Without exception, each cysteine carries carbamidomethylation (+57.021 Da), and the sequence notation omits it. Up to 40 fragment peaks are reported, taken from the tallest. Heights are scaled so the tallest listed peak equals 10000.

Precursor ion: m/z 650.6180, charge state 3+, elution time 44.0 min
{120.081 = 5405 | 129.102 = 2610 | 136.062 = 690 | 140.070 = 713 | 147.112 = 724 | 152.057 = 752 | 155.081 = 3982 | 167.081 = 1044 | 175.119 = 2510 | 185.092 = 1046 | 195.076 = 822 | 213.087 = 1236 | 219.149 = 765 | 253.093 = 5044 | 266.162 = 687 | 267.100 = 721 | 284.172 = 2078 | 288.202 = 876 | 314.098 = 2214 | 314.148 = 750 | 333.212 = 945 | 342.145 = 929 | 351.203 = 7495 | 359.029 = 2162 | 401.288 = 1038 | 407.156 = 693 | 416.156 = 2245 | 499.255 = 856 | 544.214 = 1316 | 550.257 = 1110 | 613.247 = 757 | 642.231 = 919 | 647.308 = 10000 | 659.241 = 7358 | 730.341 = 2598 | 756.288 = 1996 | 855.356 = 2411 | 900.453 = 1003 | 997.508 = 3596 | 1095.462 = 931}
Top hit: DHYQDPVPGIT(+79.97)PSSSNR (high, 99%)
Modified residues: phosphorylation on T11
Chemical formula: C79H121N24O32P
Monoisotopic mass: 1948.8316 Da
Mass error: +0.3 ppm
Explained intensity: 68%
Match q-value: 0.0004
Measured neutral mass: 1948.832 Da
Fragment matches:
- 647.31: y6
- 351.20: int. PVPG
- 659.24: b5
- 253.09: b2
- 155.08: int. PG
- 997.51: y10-H3PO4
- 730.34: y7-H3PO4
- 175.12: y1
- 855.36: b7
- 416.16: b3
- 756.29: b6
- 544.21: b4
- 213.09: int. DP
- 550.26: y5
- 185.09: int. PS
- 167.08: int. PS-H2O
- 900.45: y9-H3PO4
- 499.26: y10-H3PO4²⁺
- 407.16: int. YQD

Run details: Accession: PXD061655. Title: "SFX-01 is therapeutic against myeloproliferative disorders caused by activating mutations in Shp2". Derived from Mus musculus. The proteins underwent trypsin digestion. Spectrometer: Q Exactive.